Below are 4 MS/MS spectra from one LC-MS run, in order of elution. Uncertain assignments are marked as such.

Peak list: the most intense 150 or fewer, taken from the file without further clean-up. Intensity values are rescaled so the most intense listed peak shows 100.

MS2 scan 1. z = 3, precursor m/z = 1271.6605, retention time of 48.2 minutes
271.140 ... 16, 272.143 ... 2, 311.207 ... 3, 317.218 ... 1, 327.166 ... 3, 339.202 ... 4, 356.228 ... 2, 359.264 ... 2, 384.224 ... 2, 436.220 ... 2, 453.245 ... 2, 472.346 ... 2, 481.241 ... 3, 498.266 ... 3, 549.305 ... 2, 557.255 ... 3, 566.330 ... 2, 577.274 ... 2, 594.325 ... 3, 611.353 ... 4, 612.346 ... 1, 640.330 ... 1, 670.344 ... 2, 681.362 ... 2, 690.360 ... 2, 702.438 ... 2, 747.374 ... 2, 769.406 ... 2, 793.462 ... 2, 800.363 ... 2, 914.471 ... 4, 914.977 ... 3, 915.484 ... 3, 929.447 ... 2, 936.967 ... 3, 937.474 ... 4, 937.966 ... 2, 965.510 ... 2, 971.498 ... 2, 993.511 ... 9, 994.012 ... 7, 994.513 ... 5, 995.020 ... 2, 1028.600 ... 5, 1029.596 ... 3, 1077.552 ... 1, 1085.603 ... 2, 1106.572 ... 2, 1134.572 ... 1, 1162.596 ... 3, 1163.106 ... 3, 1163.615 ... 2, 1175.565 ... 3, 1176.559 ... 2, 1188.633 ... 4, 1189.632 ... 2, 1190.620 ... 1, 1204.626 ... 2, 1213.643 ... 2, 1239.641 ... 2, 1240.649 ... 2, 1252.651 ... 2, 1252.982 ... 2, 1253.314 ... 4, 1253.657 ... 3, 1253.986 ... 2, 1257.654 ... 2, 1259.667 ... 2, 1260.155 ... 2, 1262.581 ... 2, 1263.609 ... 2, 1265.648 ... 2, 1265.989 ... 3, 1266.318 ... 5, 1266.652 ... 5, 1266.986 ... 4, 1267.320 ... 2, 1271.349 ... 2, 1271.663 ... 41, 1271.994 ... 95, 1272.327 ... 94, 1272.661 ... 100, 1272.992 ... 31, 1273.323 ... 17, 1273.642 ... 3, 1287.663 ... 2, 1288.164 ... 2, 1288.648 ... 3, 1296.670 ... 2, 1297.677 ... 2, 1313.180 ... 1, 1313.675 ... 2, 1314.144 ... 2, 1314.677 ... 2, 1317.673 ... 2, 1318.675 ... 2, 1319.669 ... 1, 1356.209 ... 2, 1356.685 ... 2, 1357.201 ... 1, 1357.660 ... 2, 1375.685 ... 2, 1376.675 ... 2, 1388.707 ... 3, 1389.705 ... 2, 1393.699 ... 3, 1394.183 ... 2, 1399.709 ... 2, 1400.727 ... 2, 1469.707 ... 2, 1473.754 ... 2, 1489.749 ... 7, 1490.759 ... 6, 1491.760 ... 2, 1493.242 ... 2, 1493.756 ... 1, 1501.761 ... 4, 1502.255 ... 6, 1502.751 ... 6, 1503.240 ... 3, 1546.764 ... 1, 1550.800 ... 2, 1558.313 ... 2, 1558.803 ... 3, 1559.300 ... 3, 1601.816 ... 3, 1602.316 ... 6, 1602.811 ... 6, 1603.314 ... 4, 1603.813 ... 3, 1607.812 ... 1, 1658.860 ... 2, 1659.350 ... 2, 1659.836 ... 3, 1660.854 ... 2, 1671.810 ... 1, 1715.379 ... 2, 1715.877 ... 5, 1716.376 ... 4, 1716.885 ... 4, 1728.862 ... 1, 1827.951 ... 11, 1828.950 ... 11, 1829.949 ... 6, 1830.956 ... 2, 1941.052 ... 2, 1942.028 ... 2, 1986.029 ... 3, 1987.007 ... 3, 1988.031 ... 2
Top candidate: GNVINLSLGFSHPVDH[+57.0215]QLPAGITAEC[+57.0215]PTQTEIVLK [0.40]; else GNVINLSLGFSHPVD[+57.0215]HQLPAGITAEC[+57.0215]PTQTEIVLK [0.25]; else GNVINLSLGFSH[+57.0215]PVDHQLPAGITAEC[+57.0215]PTQTEIVLK [0.05]; else something unlisted [0.30]
The fragments leave the site open.
Measured neutral mass: 3811.960 Da
Fragment ions under the best match: {"359.26": "y3", "472.35": "y4", "702.44": "y6", "1028.60": "y9", "1188.63": "y10", "1317.67": "y11", "1388.71": "y12", "1489.75": "y13", "1827.95": "y17", "914.47": "y17^2+", "1941.05": "y18", "1287.66": "y23^2+", "1356.21": "y24^2+", "1399.71": "y25^2+", "1501.76": "y27^2+", "1558.31": "y28^2+", "1601.82": "y29^2+", "1715.38": "y31^2+", "1252.65": "y34^3+", "271.14": "b3", "384.22": "b4", "498.27": "b5", "611.35": "b6", "1239.64": "b12", "1550.80": "b15", "936.97": "b17^2+", "1986.03": "b18", "993.51": "b18^2+", "1077.55": "b20^2+", "1162.60": "b22^2+", "1313.18": "b25^2+", "1493.24": "y27-NH3^2+", "481.24": "b5-NH3", "594.33": "b6-NH3", "681.36": "b7-NH3", "793.46": "b8-H2O", "1318.68": "b13-H2O", "1204.63": "b23-NH3^2+", "356.23": "a4", "1265.65": "precursor-H2O^3+", "1271.66": "precursor^3+", "327.17": "internal PTQ", "339.20": "internal QLP", "557.26": "internal PTQTE", "670.34": "internal PTQTEI", "747.37": "internal PVDH[+57.0215]QL", "272.14": "b3 isotope", "914.98": "y17^2+ isotope", "915.48": "y17^2+ 2nd isotope", "937.47": "b17^2+ isotope", "994.01": "b18^2+ isotope", "994.51": "b18^2+ 2nd isotope", "995.02": "b18^2+ 3rd isotope", "1029.60": "y9 isotope", "1163.11": "b22^2+ isotope", "1163.62": "b22^2+ 2nd isotope", "1189.63": "y10 isotope", "1240.65": "b12 isotope", "1252.98": "y34^3+ isotope", "1253.31": "y34^3+ 2nd isotope", "1253.66": "y34^3+ 3rd isotope", "1265.99": "precursor-H2O^3+ isotope", "1266.32": "precursor-H2O^3+ 2nd isotope", "1266.65": "precursor-H2O^3+ 3rd isotope", "1271.99": "precursor^3+ isotope", "1272.33": "precursor^3+ 2nd isotope", "1272.66": "precursor^3+ 3rd isotope", "1288.16": "y23^2+ isotope", "1313.68": "b25^2+ isotope", "1319.67": "b13-H2O isotope", "1389.71": "y12 isotope", "1490.76": "y13 isotope", "1491.76": "y13 2nd isotope", "1493.76": "y27-NH3^2+ isotope", "1502.26": "y27^2+ isotope", "1502.75": "y27^2+ 2nd isotope", "1503.24": "y27^2+ 3rd isotope", "1558.80": "y28^2+ isotope", "1559.30": "y28^2+ 2nd isotope", "1602.32": "y29^2+ isotope", "1602.81": "y29^2+ 2nd isotope", "1603.31": "y29^2+ 3rd isotope", "1715.88": "y31^2+ isotope", "1716.38": "y31^2+ 2nd isotope", "1716.89": "y31^2+ 3rd isotope", "1828.95": "y17 isotope", "1829.95": "y17 2nd isotope", "1830.96": "y17 3rd isotope"}

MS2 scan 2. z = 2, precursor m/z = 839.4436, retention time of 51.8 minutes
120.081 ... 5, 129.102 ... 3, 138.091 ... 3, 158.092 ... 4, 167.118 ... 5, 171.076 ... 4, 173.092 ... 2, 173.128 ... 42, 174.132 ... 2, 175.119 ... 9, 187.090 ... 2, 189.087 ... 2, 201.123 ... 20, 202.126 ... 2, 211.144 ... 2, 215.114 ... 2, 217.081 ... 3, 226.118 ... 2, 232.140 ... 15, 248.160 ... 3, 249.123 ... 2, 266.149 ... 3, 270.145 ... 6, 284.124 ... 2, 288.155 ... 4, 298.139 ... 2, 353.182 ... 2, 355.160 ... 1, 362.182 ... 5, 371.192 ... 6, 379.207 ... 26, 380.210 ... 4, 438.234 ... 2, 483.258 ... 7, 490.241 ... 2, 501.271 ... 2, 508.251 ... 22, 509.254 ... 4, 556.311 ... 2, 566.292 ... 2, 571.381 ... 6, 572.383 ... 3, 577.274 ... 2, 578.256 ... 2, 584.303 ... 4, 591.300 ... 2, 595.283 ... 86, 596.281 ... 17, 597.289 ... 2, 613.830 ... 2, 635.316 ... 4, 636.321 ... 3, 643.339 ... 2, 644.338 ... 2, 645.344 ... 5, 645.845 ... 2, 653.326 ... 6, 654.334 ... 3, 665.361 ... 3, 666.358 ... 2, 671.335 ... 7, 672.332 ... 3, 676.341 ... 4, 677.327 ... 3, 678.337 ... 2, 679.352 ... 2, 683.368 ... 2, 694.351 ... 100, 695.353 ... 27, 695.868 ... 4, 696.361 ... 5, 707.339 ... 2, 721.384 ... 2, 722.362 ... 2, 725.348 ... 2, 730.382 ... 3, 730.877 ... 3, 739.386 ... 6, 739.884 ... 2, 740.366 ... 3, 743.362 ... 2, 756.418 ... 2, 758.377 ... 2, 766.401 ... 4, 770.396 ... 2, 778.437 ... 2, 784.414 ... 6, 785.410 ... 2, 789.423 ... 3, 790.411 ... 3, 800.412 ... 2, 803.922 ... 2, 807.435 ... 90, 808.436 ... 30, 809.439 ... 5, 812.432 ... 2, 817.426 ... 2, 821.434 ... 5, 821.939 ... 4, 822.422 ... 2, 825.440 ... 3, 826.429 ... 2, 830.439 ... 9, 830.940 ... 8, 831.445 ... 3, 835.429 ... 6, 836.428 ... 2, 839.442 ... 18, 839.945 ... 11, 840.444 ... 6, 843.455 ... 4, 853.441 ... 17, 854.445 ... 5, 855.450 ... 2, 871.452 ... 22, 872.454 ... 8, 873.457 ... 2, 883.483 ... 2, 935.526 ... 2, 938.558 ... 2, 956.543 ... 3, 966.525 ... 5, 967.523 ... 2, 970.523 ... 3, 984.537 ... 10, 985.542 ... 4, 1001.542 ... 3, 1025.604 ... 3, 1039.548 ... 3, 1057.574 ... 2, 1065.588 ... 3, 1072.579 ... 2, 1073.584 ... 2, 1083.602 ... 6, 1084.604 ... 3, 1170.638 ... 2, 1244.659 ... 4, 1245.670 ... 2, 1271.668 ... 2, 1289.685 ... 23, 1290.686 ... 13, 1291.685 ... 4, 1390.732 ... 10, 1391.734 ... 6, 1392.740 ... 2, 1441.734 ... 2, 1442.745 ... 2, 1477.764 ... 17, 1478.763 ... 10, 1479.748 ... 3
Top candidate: SLSTEAT[-18.0106]AKIVSEFGR [0.75]; else SLSTE[-18.0106]ATAKIVSEFGR [0.10]; else something unlisted [0.15]
The fragments leave the site open.
Measured neutral mass: 1676.873 Da
Fragment ions under the best match: {"175.12": "y1", "232.14": "y2", "379.21": "y3", "508.25": "y4", "595.28": "y5", "694.35": "y6", "807.44": "y7", "935.53": "y8", "1289.69": "y12", "645.34": "y12^2+", "1390.73": "y13", "695.87": "y13^2+", "1477.76": "y14", "739.39": "y14^2+", "201.12": "b2", "288.16": "b3", "743.36": "b8", "871.45": "b9", "984.54": "b10", "1083.60": "b11", "1170.64": "b12", "158.09": "y1-NH3", "215.11": "y2-NH3", "362.18": "y3-NH3", "490.24": "y4-H2O", "577.27": "y5-H2O", "578.26": "y5-NH3", "676.34": "y6-H2O", "677.33": "y6-NH3", "789.42": "y7-H2O", "790.41": "y7-NH3", "1072.58": "y10-NH3", "1271.67": "y12-H2O", "730.38": "y14-H2O^2+", "270.15": "b3-H2O", "371.19": "b4-H2O", "725.35": "b8-H2O", "853.44": "b9-H2O", "966.53": "b10-H2O", "1065.59": "b11-H2O", "173.13": "a2", "843.46": "a9", "956.54": "a10", "830.44": "precursor-H2O^2+", "839.44": "precursor^2+", "171.08": "internal ST-H2O", "189.09": "internal ST", "217.08": "internal SE", "226.12": "internal AT[-18.0106]A", "284.12": "internal EAT[-18.0106]", "355.16": "internal EAT[-18.0106]A", "120.08": "imm. F", "174.13": "a2 isotope", "202.13": "b2 isotope", "380.21": "y3 isotope", "509.25": "y4 isotope", "596.28": "y5 isotope", "597.29": "y5 2nd isotope", "645.85": "y12^2+ isotope", "678.34": "y6-NH3 isotope", "695.35": "y6 isotope", "696.36": "y6 2nd isotope", "730.88": "y14-H2O^2+ isotope", "739.88": "y14^2+ isotope", "808.44": "y7 isotope", "809.44": "y7 2nd isotope", "830.94": "precursor-H2O^2+ isotope", "831.45": "precursor-H2O^2+ 2nd isotope", "839.95": "precursor^2+ isotope", "840.44": "precursor^2+ 2nd isotope", "854.45": "b9-H2O isotope", "855.45": "b9-H2O 2nd isotope", "872.45": "b9 isotope", "873.46": "b9 2nd isotope", "967.52": "b10-H2O isotope", "985.54": "b10 isotope", "1073.58": "y10-NH3 isotope", "1084.60": "b11 isotope", "1290.69": "y12 isotope", "1291.69": "y12 2nd isotope", "1391.73": "y13 isotope", "1392.74": "y13 2nd isotope", "1478.76": "y14 isotope"}

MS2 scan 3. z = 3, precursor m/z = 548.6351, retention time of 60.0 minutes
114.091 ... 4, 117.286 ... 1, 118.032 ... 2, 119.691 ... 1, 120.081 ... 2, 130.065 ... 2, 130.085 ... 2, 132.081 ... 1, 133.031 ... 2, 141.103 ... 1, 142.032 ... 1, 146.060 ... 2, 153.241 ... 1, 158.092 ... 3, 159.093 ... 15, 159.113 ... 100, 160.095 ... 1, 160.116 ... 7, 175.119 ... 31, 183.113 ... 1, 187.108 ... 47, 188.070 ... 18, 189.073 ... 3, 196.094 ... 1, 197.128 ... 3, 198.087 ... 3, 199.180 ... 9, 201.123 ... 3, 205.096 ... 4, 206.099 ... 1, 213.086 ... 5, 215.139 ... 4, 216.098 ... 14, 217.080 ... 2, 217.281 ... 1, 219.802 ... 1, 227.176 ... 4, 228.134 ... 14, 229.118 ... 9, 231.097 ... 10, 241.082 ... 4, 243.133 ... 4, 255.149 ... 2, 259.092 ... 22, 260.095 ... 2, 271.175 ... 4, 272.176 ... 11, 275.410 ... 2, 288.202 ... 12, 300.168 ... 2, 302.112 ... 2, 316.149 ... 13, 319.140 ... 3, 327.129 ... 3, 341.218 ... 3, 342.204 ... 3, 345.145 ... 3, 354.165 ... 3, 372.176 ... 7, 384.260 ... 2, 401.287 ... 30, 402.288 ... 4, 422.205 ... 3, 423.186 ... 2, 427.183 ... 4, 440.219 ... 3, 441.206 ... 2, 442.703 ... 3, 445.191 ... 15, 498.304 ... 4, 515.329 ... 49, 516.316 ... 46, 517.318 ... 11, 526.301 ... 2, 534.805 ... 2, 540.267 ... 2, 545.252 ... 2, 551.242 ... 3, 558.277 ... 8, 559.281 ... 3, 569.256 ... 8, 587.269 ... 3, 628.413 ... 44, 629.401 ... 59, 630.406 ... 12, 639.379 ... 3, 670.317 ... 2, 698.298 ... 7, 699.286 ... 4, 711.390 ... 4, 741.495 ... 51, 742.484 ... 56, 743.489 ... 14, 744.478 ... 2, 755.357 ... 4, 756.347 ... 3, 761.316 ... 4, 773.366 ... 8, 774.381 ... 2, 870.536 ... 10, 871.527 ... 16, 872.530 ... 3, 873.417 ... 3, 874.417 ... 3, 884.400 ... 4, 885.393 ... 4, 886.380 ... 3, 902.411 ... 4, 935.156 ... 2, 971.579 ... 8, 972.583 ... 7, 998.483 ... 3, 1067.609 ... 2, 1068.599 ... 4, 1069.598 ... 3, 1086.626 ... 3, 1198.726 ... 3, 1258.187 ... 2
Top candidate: SVEELNTELLNLLR isolated at M+1 [0.55]; else SVEELNTELLN[+0.9840]LLR [0.30]; else something unlisted [0.15]
Either deamidation, or the instrument picked a heavier isotope.
Measured neutral mass: 1642.883 Da (M+1 peak)
Fragment ions under the best match: {"175.12": "y1", "288.20": "y2", "401.29": "y3", "515.33": "y4", "628.41": "y5", "741.50": "y6", "870.54": "y7", "971.58": "y8", "1198.73": "y10", "187.11": "b2", "316.15": "b3", "445.19": "b4", "558.28": "b5", "773.37": "b7", "902.41": "b8", "158.09": "y1-NH3", "271.18": "y2-NH3", "384.26": "y3-NH3", "498.30": "y4-NH3", "1067.61": "y9-H2O", "1068.60": "y9-NH3", "534.81": "y9-NH3^2+", "427.18": "b4-H2O", "540.27": "b5-H2O", "755.36": "b7-H2O", "756.35": "b7-NH3", "884.40": "b8-H2O", "159.11": "a2", "874.42": "a8", "198.09": "internal NT-H2O", "199.18": "internal LL-CO", "201.12": "internal VE-CO", "213.09": "internal TE-H2O", "215.14": "internal EL-CO", "216.10": "internal NT", "227.18": "internal LL", "228.13": "internal LN", "229.12": "internal VE", "231.10": "internal TE", "241.08": "internal EE-H2O", "243.13": "internal EL", "259.09": "internal EE", "341.22": "internal LLN", "354.17": "internal EEL-H2O", "372.18": "internal EEL", "160.12": "a2 isotope", "260.10": "internal EE isotope", "402.29": "y3 isotope", "559.28": "b5 isotope", "972.58": "y8 isotope", "1069.60": "y9-NH3 isotope"}

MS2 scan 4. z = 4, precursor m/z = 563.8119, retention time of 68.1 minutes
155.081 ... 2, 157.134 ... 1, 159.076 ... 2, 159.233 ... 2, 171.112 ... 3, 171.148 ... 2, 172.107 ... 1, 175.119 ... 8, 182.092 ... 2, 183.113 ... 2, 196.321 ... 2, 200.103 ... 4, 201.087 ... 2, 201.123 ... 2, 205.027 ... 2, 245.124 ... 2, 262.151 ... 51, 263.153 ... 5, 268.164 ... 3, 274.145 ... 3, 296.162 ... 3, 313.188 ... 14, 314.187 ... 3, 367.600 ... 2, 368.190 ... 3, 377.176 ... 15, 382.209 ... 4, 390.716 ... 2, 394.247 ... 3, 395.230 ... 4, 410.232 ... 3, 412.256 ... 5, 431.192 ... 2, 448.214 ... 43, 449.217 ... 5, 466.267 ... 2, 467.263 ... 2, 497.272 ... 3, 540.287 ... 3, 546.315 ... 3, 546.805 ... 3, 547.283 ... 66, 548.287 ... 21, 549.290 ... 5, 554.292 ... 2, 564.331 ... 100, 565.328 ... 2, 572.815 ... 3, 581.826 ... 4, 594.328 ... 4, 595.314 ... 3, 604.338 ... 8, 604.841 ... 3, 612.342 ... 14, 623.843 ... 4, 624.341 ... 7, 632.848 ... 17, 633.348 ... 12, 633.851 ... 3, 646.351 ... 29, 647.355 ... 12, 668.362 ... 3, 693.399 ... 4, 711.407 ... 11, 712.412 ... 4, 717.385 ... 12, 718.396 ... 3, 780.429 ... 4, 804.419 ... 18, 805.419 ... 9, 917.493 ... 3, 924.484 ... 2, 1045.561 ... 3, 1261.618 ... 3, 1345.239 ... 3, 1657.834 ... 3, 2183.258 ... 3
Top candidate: unidentified
Measured neutral mass: 2251.218 Da

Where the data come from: The sample: method: data-dependent acquisition. For digestion, trypsin was used. Frag. method: HCD.